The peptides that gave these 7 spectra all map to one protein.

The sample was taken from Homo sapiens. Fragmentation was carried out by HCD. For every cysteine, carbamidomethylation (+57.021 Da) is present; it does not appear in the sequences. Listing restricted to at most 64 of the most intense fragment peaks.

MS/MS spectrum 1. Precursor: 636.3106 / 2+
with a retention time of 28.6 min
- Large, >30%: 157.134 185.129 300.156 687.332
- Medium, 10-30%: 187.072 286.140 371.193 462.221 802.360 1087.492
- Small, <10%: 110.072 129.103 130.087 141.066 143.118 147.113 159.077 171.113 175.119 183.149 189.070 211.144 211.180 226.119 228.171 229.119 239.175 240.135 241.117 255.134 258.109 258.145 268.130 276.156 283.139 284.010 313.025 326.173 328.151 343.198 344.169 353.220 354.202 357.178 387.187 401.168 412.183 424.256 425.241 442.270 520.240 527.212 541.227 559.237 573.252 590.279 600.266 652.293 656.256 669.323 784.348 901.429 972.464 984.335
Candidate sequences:
- ALDAVDPQGEEK (0.99)
Assigned peaks:
129.103	y(1)-H2O
130.087	y(1)-NH3
143.118	internal AV-CO
147.113	y(1)
157.134	a(2)
159.077	internal DA-CO
171.113	internal AV
185.129	b(2)
187.072	internal DA
226.119	internal PQ
229.119	internal LD
258.145	y(2)-H2O
276.156	y(2)
283.139	internal PQG
286.140	internal DAV
300.156	b(3)
343.198	a(4)
344.169	y(6)++
371.193	b(4)
387.187	y(3)-H2O
401.168	internal DAVD
412.183	internal PQGE
462.221	y(4)
541.227	internal PQGEE
573.252	y(5)-NH3
590.279	y(5)
669.323	y(6)-H2O
687.332	y(6)
784.348	y(7)-H2O
802.360	y(7)
901.429	y(8)
972.464	y(9)
1087.492	y(10)

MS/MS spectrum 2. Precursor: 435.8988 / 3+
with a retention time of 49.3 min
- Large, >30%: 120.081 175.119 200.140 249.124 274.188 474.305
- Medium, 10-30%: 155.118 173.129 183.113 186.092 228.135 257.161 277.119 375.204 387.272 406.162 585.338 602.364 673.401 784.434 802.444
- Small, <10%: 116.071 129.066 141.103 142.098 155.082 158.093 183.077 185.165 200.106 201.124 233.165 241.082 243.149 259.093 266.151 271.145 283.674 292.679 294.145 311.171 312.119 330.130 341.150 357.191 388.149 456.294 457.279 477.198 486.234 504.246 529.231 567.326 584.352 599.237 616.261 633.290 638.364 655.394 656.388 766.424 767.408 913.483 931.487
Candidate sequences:
- NIFEEAQSLVR (0.99)
Assigned peaks:
120.081	immonium F
158.093	y(1)-NH3
173.129	internal SL-CO
175.119	y(1)
183.113	internal SL-H2O
200.140	a(2)
201.124	internal SL
228.135	b(2)
241.082	internal EE-H2O
249.124	internal FE-CO
257.161	y(2)-NH3
259.093	internal EE
274.188	y(2)
277.119	internal FE
292.679	y(5)-H2O++
312.119	internal EEA-H2O
330.130	internal EEA
357.191	b(3)-H2O
375.204	b(3)
387.272	y(3)
388.149	internal FEE-H2O
406.162	internal FEE
456.294	y(4)-H2O
457.279	y(4)-NH3
474.305	y(4)
477.198	internal FEEA
486.234	b(4)-H2O
504.246	b(4)
584.352	y(5)-H2O
585.338	y(5)-NH3
602.364	y(5)
616.261	b(5)-NH3
633.290	b(5)
655.394	y(6)-H2O
673.401	y(6)
784.434	y(7)-H2O
802.444	y(7)
913.483	y(8)-H2O
931.487	y(8)

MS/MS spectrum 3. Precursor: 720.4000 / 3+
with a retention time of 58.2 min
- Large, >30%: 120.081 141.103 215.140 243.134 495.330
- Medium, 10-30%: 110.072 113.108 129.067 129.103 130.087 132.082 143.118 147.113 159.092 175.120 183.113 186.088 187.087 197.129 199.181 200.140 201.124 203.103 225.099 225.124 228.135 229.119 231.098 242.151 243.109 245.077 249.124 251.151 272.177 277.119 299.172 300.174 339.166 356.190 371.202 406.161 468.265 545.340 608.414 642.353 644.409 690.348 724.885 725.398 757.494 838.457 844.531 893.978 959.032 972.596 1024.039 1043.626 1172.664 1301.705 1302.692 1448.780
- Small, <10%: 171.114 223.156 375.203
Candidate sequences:
- IEIQNIFEEAQSLVREKI (0.99)
Assigned peaks:
120.081	immonium F
215.140	a(2)
225.124	b(2)-H2O
243.134	b(2)
375.203	internal NIF
406.161	internal FEE
545.340	y(4)
642.353	y(11)-H2O++
644.409	y(5)
724.885	y(12)++
757.494	y(6)
838.457	y(14)++
844.531	y(7)
893.978	y(15)-NH3++
959.032	y(16)++
972.596	y(8)
1043.626	y(9)
1172.664	y(10)
1301.705	y(11)
1448.780	y(12)

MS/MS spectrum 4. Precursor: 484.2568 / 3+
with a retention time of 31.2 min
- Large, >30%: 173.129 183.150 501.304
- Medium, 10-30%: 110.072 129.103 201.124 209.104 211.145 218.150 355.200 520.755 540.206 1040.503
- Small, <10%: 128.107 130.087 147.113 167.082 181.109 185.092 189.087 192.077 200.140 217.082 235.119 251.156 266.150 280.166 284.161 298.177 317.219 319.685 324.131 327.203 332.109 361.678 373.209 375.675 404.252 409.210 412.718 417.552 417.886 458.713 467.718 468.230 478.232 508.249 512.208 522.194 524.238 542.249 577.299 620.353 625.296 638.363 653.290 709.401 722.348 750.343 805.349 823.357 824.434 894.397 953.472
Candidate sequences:
- SLPLSEDAHPSVAK (0.99)
Assigned peaks:
110.072	immonium H
129.103	y(1)-H2O
130.087	y(1)-NH3
147.113	y(1)
167.082	internal PS-H2O
173.129	a(2)
181.109	internal AH-CO
183.150	internal LP-CO
185.092	internal PS
189.087	internal SE-CO
200.140	y(2)-H2O
201.124	b(2)
209.104	internal AH
211.145	internal LP
217.082	internal SE
218.150	y(2)
235.119	internal HP
251.156	y(5)++
266.150	internal PSV-H2O
280.166	b(3)-H2O
284.161	internal PSV
298.177	b(3)
317.219	y(3)
319.685	y(6)++
324.131	internal DAH
332.109	internal SED
355.200	y(7)++
404.252	y(4)
412.718	y(8)++
417.552	y(12)+++
417.886	y(12)+++ 13C
468.230	y(9)-H2O++
501.304	y(5)
520.755	y(10)++
542.249	internal PLSED
577.299	y(11)++
620.353	y(6)-H2O
638.363	y(6)
709.401	y(7)
824.434	y(8)
953.472	y(9)
1040.503	y(10)

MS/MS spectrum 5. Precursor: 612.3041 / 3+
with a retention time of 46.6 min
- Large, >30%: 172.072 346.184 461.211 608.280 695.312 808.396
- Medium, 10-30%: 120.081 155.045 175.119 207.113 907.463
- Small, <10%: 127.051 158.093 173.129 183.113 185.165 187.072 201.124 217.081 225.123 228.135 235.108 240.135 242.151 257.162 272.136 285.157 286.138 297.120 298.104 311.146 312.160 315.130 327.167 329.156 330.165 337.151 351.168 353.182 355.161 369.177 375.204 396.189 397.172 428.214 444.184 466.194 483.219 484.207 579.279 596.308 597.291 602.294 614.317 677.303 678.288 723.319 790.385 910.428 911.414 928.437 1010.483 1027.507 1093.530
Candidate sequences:
- GNLSEIQGEVLSFDGNR (0.99)
Assigned peaks:
120.081	immonium F
155.045	b(2)-NH3
158.093	y(1)-NH3
172.072	b(2)
173.129	internal LS-CO
175.119	y(1)
183.113	internal LS-H2O
187.072	internal GE
201.124	internal LS
207.113	internal SF-CO
217.081	internal SE
228.135	internal NL
235.108	internal SF
242.151	internal IQ
257.162	a(3)
272.136	y(2)-NH3
285.157	b(3)
286.138	internal GEV
297.120	internal QGE-H2O
315.130	internal QGE
329.156	y(3)-NH3
330.165	internal LSE
346.184	y(3)
355.161	b(4)-NH3
396.189	y(7)-NH3++
428.214	internal EIQG
444.184	y(4)-NH3
461.211	y(4)
483.219	b(5)-H2O
484.207	b(5)-NH3
596.308	b(6)-H2O
597.291	b(6)-NH3
602.294	y(11)-H2O++
608.280	y(5)
614.317	b(6)
677.303	y(6)-H2O
678.288	y(6)-NH3
695.312	y(6)
790.385	y(7)-H2O
808.396	y(7)
907.463	y(8)
910.428	b(9)-H2O
911.414	b(9)-NH3
928.437	b(9)
1010.483	b(10)-NH3
1027.507	b(10)
1093.530	y(10)

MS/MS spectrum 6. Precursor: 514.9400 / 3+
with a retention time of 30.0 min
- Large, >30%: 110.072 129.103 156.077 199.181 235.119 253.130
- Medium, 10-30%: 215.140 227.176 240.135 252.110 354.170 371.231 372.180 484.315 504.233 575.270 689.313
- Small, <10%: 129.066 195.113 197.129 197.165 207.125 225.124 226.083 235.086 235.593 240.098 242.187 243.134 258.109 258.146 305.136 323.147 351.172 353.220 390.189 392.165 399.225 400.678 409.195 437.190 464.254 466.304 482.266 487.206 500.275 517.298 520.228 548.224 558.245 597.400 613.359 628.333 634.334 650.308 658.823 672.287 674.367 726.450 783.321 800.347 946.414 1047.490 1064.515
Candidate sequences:
- LLKELEQNANHPH (0.99)
Assigned peaks:
110.072	immonium H
156.077	y(1)
199.181	a(2)
215.140	internal EL-CO
225.124	internal EL-H2O
227.176	b(2)
235.119	y(2)-H2O
240.098	internal EQ-H2O
240.135	internal KE-H2O
242.187	internal LK
243.134	internal EL
252.110	internal NH
253.130	y(2)
258.109	internal EQ
258.146	internal KE
323.147	internal ANH
353.220	internal LKE-H2O
371.231	internal LKE
372.180	y(3)-H2O
390.189	y(3)
400.678	y(7)-NH3++
409.195	y(7)++
437.190	internal NANH
466.304	b(4)-H2O
484.315	b(4)
487.206	y(4)-NH3
500.275	internal KELE
504.233	y(4)
558.245	y(5)-NH3
575.270	y(5)
597.400	b(5)
650.308	y(11)-NH3++
658.823	y(11)++
672.287	y(6)-NH3
689.313	y(6)
800.347	y(7)-NH3
946.414	y(8)

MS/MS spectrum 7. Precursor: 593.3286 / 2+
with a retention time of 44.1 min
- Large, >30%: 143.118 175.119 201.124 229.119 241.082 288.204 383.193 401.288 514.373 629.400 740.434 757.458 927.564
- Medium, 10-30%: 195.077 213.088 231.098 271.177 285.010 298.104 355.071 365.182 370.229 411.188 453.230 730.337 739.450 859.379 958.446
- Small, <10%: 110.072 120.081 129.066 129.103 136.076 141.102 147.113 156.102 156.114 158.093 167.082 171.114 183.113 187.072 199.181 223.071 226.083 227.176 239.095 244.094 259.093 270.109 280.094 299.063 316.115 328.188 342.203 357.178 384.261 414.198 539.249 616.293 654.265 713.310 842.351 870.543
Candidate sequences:
- EEGIQDIILR (0.99)
Assigned peaks:
143.118	internal GI-CO
158.093	y(1)-NH3
171.114	internal GI
175.119	y(1)
187.072	internal EG
199.181	internal II-CO
201.124	internal DI-CO
227.176	internal II
229.119	internal DI
231.098	a(2)
241.082	b(2)-H2O
244.094	internal QD
259.093	b(2)
271.177	y(2)-NH3
288.204	y(2)
298.104	b(3)-H2O
316.115	b(3)
342.203	internal DII
357.178	internal IQD
370.229	y(6)-H2O++
384.261	y(3)-NH3
401.288	y(3)
411.188	b(4)-H2O
414.198	internal GIQD
514.373	y(4)
539.249	b(5)-H2O
629.400	y(5)
739.450	y(6)-H2O
740.434	y(6)-NH3
757.458	y(6)
870.543	y(7)
927.564	y(8)

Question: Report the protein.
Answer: BAG family molecular chaperone regulator 5 (BAG5, Q9UL15).

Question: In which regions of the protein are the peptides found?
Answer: LLKELEQNANHPH (78-90), IEIQNIFEEAQSLVREKI (92-109), NIFEEAQSLVR (96-106), EEGIQDIILR (124-133), SLPLSEDAHPSVAK (172-185), GNLSEIQGEVLSFDGNR (374-390), ALDAVDPQGEEK (408-419).

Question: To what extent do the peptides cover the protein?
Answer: 84/447 residues (19%).